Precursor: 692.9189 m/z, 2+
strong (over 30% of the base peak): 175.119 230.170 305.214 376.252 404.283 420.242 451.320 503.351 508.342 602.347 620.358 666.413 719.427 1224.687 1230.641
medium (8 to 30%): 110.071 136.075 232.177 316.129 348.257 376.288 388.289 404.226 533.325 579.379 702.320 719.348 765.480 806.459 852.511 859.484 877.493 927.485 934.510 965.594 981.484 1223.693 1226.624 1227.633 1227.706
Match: [+304.2071]-DLSVSAGK[+304.2071], probability 99%
PTMs: a TMTpro tag on the N-terminus and a TMTpro tag on K8
Chemical formula: C48[13C]14H107N11[15N]4O19
Monoisotopic mass: 1383.8219 Da
Bond coverage: 7 of 7
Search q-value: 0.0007
Source protein: Adhesion G protein-coupled receptor F5 (Adgrf5, G5E8Q8)
Position in protein: 750-757
Precursor neutral mass: 1383.823 Da
Fragment ions: 666.413 is y4, 420.242 is b1, 620.358 is b3, 305.214 is intact tag, 508.342 is y2, 451.320 is y1, 602.347 is b3-18, 719.427 is b4, 806.459 is b5, 934.510 is b7, 579.379 is y3, 965.594 is y7, 533.325 is b2, 852.511 is y6, 877.493 is b6, 765.480 is y5, 859.484 is b6-18

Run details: The origin of the sample is Mus musculus. Conditions of this sample: strain: C57BL/6J; genotype: wild type; mixed in run: ages 6, 15, 24 and 30 months. Proteins were cut into peptides with trypsin. Recorded on Orbitrap Fusion Lumos.